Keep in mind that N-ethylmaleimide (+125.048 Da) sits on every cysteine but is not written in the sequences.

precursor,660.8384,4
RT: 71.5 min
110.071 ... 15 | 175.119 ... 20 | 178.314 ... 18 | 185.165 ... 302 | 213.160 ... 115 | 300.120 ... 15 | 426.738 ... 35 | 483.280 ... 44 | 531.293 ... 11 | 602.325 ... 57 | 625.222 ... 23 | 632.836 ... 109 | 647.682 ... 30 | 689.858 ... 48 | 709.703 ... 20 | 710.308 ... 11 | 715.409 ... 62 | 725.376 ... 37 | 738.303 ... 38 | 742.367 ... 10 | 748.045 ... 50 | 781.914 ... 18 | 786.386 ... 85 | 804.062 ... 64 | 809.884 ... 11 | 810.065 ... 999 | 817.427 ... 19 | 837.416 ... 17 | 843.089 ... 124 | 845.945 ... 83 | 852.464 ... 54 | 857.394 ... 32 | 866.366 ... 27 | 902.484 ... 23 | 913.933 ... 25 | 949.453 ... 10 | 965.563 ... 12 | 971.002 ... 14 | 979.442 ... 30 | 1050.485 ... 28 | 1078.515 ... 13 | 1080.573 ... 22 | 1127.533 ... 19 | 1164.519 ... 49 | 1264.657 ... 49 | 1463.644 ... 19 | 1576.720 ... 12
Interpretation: LVADDADHLGALANPSDIHLAQLDR
Est. probability: 99%
Precursor mass error: -2.2 ppm | Intensity explained: 83% | Observed mass: 2639.324 Da
Identified fragments: 810.065 [y23^3], 185.165 [a2], 843.089 [y24^3], 213.160 [b2], 632.836 [y11^2], 786.386 [y22^3], 845.945 [y16^2], 715.409 [y6], 602.325 [y5], 852.464 [y7], 748.045 [y21^3], 1264.657 [y11], 689.858 [y12^2], 483.280 [y8^2], 725.376 [y13^2], 426.738 [y7^2], 647.682 [y18^3], 902.484 [y17^2], 1080.573 [y9], 175.119 [y1], 709.703 [y20^3], 781.914 [y14^2], 300.120 [int(PSD)], 110.071 [immonium H], 1078.515 [b11], 531.293 [y4]

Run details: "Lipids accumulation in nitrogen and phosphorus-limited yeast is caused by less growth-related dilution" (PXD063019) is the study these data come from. Species in the dataset: Yarrowia lipolytica and Rhodotorula toruloides. Sample details: strain: IFO0880; material: cells; method: label-free data-dependent acquisition, Orbitrap Fusion Lumos. Proteolytic enzyme: trypsin. The method of fragmentation was HCD.